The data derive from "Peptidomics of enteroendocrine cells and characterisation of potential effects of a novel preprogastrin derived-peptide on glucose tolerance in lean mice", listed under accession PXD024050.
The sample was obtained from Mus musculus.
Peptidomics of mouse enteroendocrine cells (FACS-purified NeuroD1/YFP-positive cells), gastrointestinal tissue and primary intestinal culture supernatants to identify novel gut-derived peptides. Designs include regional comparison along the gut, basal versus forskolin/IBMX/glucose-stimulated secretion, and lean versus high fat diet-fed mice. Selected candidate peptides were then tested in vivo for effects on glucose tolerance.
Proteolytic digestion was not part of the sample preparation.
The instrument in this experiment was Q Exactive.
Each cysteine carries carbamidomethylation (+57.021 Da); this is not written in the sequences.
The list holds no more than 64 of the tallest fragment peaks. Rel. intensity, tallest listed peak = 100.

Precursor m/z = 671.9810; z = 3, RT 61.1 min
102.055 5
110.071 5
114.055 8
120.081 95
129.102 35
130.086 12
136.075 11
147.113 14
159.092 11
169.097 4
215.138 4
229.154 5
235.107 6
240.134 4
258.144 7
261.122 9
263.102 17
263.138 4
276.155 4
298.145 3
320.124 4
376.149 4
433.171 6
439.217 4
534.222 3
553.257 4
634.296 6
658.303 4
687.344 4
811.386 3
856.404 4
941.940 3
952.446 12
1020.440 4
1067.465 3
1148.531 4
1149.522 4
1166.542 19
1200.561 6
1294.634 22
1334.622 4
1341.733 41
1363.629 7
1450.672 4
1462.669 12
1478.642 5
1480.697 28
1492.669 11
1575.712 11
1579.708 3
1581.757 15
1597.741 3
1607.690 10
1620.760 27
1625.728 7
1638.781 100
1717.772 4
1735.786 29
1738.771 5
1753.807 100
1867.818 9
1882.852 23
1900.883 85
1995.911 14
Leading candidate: [Acetyl]-AFDGTWKVDRNENYEK
Confidence: 0.99
Mods: acetylation on the N-terminus; Theoretical neutral mass: 2012.9228 Da; Share of listed intensity explained: 82%; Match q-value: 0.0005; Protein's organism: Mus musculus; Precursor neutral mass: 2012.921 Da; Residues whose order the peaks leave open: R10-E12
Peak annotations:
| m/z | ion |
|---|---|
| 102.055 | imm. E |
| 114.055 | b1 |
| 120.081 | imm. F |
| 129.102 | y1-H2O |
| 130.086 | y1-NH3 |
| 136.075 | imm. Y |
| 147.113 | y1 |
| 159.092 | imm. W |
| 235.107 | internal-FD-CO |
| 258.144 | y2-H2O |
| 261.122 | b2 |
| 263.102 | internal-FD |
| 276.155 | y2 |
| 320.124 | internal-FDG |
| 376.149 | b3 |
| 433.171 | b4 |
| 439.217 | y3 |
| 534.222 | b5 |
| 553.257 | y4 |
| 634.296 | y15(3+) |
| 658.303 | b11-NH3(2+) |
| 811.386 | y13-NH3(2+) |
| 941.940 | y15-H2O(2+) |
| 952.446 | y7 |
| 1067.465 | y8 |
| 1148.531 | y9-H2O |
| 1149.522 | y9-NH3 |
| 1166.542 | y9 |
| 1294.634 | y10 |
| 1480.697 | y11 |
| 1575.712 | b13 |
| 1581.757 | y12 |
| 1620.760 | y13-H2O |
| 1638.781 | y13 |
| 1735.786 | y14-H2O |
| 1738.771 | b14 |
| 1753.807 | y14 |
| 1867.818 | b15 |
| 1882.852 | y15-H2O |
| 1900.883 | y15 |